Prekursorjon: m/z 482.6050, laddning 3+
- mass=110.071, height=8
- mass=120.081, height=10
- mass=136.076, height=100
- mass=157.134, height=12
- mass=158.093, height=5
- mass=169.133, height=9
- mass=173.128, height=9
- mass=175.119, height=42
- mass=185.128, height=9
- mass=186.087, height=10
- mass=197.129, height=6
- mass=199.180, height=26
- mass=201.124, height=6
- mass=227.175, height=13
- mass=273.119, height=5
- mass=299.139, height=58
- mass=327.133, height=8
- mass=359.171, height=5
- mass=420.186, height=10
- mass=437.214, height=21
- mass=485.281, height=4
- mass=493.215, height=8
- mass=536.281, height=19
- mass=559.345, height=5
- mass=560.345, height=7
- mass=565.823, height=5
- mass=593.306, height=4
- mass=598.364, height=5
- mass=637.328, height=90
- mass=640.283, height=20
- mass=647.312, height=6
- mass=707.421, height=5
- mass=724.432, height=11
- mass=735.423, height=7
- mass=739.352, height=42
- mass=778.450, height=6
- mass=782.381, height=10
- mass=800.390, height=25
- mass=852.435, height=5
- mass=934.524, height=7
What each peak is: 175.12 is y1 +R; 485.28 is y4 +NPV; 598.36 is y5 +L; 735.42 is y6 +H; 934.52 is y8 +AQ; 565.82 is y10++ +PV; 185.13 is b2 +AL; 158.09 is y1-NH3; 157.13 is a2; 110.07 is imm(H)
Sequences that fit: {"ALMPVAQHLNPVR": "99%"}
Modifications: none
Theoretical neutral mass: 1444.7973 Da
From protein: 2-hydroxyacyl-CoA lyase 2 (ILVBL, A6QQT9)
Protein positions: 437-449
Organism: Bos taurus
Observed mass: 1444.793 Da
Order taken from the database: A1-L2, P4-V5, A6-Q7, N10-V12

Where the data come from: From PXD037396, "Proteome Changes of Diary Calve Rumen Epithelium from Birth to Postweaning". The biological source of the sample is Bos taurus. Conditions of this sample: strain: Holstein; material: rumen epithelium. Digestion protease: trypsin. The peptide ions were fragmented by HCD; the mass spectrometer was Q Exactive HF.